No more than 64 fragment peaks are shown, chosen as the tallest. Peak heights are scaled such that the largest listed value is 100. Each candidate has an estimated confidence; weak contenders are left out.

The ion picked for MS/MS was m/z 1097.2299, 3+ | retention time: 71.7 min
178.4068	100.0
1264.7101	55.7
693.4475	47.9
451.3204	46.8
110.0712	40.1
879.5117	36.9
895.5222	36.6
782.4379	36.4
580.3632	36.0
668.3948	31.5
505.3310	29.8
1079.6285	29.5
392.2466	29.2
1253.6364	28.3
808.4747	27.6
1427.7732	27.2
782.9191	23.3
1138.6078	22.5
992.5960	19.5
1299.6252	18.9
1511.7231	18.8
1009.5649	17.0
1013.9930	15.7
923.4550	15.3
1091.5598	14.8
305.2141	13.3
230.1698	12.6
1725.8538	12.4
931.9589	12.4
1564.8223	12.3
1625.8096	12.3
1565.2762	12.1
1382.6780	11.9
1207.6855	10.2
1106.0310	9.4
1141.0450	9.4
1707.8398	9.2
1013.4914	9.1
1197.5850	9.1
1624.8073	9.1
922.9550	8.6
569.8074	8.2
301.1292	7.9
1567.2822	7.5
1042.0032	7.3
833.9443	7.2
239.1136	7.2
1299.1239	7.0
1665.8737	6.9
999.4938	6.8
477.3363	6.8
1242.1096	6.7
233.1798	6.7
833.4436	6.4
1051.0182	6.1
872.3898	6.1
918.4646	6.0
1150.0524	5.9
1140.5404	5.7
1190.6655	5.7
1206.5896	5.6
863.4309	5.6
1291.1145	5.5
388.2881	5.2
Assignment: (tmtpro)-SIYNLNEDEELTHYGQSLADIEK(tmtpro)
Assignment confidence: 0.99
Mods: a TMTpro tag on the N-terminus and a TMTpro tag on K23
Chemical formula: C132[13C]14H227N31[15N]4O50
Calculated monoisotopic mass: 3288.6647 Da
Matched intensity: 82%
From protein: Nucleolar protein 14 (NOP14, P78316)
Neutral mass: 3288.668 Da
Order not fixed by the main ion series: none
Assigned peaks: {"y_1 +K(tmtpro)": 451.3204, "y_2 +E": 580.3632, "y_3 +I": 693.4475, "y_4 +D": 808.4747, "y_5 +A": 879.5117, "y_6 +L": 992.5960, "y_7 +S": 1079.6285, "y_8 +Q": 1207.6855, "y_9 +G": 1264.7101, "y_10 +Y": 1427.7732, "y_11 +H": 1564.8223, "y_11++": 782.9191, "y_12 +T": 1665.8737, "y_12++": 833.4436, "b_1 +(tmtpro)-S": 392.2466, "b_2 +I": 505.3310, "b_3 +Y": 668.3948, "b_4 +N": 782.4379, "b_5 +L": 895.5222, "b_6 +N": 1009.5649, "b_7 +E": 1138.6078, "b_8 +D": 1253.6364, "b_9 +E": 1382.6780, "b_10 +E": 1511.7231, "b_11 +L": 1624.8073, "b_12 +T": 1725.8538, "b_13++ +H": 931.9589, "b_14++ +Y": 1013.4914, "b_15++ +G": 1042.0032, "b_16++ +Q": 1106.0310, "b_20++": 1299.1239, "y_8-NH3": 1190.6655, "b_12-H2O": 1707.8398, "b_13-H2O++": 922.9550, "b_13-NH3++": 923.4550, "b_17-H2O++": 1140.5404, "b_18-NH3++": 1197.5850, "a_2": 477.3363, "precursor-NH3+++": 1091.5598, "internal TH": 239.1136, "internal HY": 301.1292, "imm H": 110.0712, "whole tag": 305.2141, "y_12++ 13C": 833.9443, "b_14++ 13C": 1013.9930, "b_17-H2O++ 13C": 1141.0450, "b_20++ 13C": 1299.6252, "b_11 13C": 1625.8096}

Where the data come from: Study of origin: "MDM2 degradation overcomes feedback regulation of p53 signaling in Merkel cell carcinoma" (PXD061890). Sample species: Homo sapiens. Peptides were produced with trypsin as the protease. Spectra were acquired by HCD fragmentation; the instrument was Orbitrap Fusion Lumos.